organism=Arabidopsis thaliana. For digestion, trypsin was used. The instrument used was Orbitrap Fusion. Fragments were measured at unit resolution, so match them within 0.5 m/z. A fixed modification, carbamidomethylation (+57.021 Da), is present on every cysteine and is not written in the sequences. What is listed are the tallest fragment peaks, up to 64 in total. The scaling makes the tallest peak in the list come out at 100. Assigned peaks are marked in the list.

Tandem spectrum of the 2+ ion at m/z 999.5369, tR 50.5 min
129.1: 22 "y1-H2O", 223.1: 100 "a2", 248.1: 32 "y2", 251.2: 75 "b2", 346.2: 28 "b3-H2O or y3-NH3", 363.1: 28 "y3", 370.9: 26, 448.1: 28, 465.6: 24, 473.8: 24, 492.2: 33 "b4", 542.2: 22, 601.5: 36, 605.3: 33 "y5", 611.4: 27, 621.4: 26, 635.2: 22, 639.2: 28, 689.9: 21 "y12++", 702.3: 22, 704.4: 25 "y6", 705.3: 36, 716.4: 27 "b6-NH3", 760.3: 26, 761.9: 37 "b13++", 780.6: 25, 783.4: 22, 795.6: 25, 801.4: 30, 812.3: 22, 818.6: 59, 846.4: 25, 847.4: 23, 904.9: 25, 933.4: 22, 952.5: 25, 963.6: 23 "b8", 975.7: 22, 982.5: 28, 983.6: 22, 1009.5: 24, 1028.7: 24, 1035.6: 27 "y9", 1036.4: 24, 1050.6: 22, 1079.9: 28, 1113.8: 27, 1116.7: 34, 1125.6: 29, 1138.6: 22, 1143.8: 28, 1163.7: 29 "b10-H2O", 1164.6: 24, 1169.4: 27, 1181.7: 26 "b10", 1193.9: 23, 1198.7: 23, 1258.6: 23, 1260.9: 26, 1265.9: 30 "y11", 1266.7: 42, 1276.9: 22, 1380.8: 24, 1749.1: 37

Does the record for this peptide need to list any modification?
No modifications to list.

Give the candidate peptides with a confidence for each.
HILQQLETMSIVELDTK (99%)

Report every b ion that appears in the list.
b2, b4, b8, b10 and b13.

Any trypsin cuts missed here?
No, none.